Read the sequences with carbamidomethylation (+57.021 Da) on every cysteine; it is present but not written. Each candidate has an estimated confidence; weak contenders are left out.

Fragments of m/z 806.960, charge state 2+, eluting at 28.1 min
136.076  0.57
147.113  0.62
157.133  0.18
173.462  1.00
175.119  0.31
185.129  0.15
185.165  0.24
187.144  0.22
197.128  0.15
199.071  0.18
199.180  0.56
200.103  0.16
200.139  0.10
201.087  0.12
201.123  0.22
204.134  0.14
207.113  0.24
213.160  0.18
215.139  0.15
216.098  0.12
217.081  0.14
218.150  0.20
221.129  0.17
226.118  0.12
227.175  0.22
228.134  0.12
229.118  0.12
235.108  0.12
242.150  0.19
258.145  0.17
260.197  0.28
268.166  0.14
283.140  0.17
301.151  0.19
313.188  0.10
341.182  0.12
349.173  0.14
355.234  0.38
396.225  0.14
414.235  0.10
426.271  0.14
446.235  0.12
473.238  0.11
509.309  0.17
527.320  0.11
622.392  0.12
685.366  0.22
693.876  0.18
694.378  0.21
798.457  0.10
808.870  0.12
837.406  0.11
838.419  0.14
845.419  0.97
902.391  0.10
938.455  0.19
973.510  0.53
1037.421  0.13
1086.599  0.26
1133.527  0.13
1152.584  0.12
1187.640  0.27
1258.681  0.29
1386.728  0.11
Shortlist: {"LIQATIKPCEQALK": "99%"}
Modifications: only the fixed ones | Calculated monoisotopic mass: 1611.9018 Da | Cleavages seen: 8 of 13 | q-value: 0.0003 | Observed mass: 1611.905 Da
Fragment assignments: 147.113 = y1; 199.180 = a2; 227.175 = b2; 260.197 = y2; 283.140 = internal QAT-H2O; 301.151 = internal QAT; 313.188 = internal IQA; 355.234 = b3; 414.235 = internal IQAT; 426.271 = b4; 509.309 = b5-H2O; 527.320 = b5; 622.392 = b6-H2O; 685.366 = y12-NH3++; 693.876 = y12++; 694.378 = y12++ iso1; 845.419 = y7; 973.510 = y8; 1086.599 = y9; 1187.640 = y10; 1258.681 = y11; 1386.728 = y12

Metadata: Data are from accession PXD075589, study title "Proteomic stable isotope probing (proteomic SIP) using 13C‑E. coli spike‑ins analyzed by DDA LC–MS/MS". Fecal and culture pellets lysed in SDS/DTT with sonication, TCA/acetone precipitation, urea resolubilisation, iodoacetamide alkylation, FASP trypsin digestion, desalting; spike-in mixes analysed by nanoLC-MS/MS (XSelect CSH C18) on Orbitrap Fusion in DDA mode. Recorded for this sample: organism: mouse gut microbiome with Escherichia coli spike-in; material: feces peptides spiked with E. coli peptides; treatment: 13C-labeled E. coli peptide spike-in; dose: 2 atom% 13C. Protein digestion was performed with trypsin. Fragmentation by HCD; spectra measured on Orbitrap Fusion.